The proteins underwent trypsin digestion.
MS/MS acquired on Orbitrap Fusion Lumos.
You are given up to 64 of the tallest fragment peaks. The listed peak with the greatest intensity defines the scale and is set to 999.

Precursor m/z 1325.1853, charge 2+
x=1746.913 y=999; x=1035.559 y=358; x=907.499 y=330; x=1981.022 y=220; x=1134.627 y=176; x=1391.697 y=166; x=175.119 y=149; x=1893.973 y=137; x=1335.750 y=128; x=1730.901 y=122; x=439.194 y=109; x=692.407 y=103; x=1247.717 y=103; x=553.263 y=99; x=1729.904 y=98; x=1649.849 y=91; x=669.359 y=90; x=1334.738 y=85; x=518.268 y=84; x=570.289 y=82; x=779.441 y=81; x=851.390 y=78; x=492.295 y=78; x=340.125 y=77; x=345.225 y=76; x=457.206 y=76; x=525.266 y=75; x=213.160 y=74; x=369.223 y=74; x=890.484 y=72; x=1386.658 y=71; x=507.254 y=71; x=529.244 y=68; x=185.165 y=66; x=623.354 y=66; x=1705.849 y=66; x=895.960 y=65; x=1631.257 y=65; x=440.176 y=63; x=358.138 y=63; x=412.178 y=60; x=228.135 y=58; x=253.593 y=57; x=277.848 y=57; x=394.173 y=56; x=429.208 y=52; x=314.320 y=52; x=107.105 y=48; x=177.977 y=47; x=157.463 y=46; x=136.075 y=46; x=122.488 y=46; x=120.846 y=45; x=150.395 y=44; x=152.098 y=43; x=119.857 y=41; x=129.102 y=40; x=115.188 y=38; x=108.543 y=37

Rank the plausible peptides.
1. LVEGGNVSFPSNNSLVQGASSLFGIR, 99%

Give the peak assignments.
175.12 -> y1, 185.17 -> a2, 213.16 -> b2, 228.14 -> VQ internal, 345.23 -> y3, 358.14 -> EGGN internal, 429.21 -> NNSL internal, 492.30 -> y4, 553.26 -> b6-NH3, 570.29 -> b6, 669.36 -> b7, 692.41 -> y6, 779.44 -> y7, 890.48 -> y9-NH3, 907.50 -> y9, 1035.56 -> y10, 1134.63 -> y11, 1247.72 -> y12, 1334.74 -> y13, 1335.75 -> y13 M+1, 1649.85 -> y16, 1729.90 -> y17-NH3, 1730.90 -> y17-NH3 M+1, 1746.91 -> y17, 1893.97 -> y18, 1981.02 -> y19

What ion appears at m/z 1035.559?
The ion y10 accounts for m/z 1035.559: the last 10 residues (QGASSLFGIR), charge 1+.

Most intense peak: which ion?
The peak at m/z 1746.913 comes from y17, that is, the last 17 residues (PSNNSLVQGASSLFGIR), charge 1+.

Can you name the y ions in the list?
y1, y3, y4, y6, y7, y9, y10, y11, y12, y13, y16, y17, y18 and y19.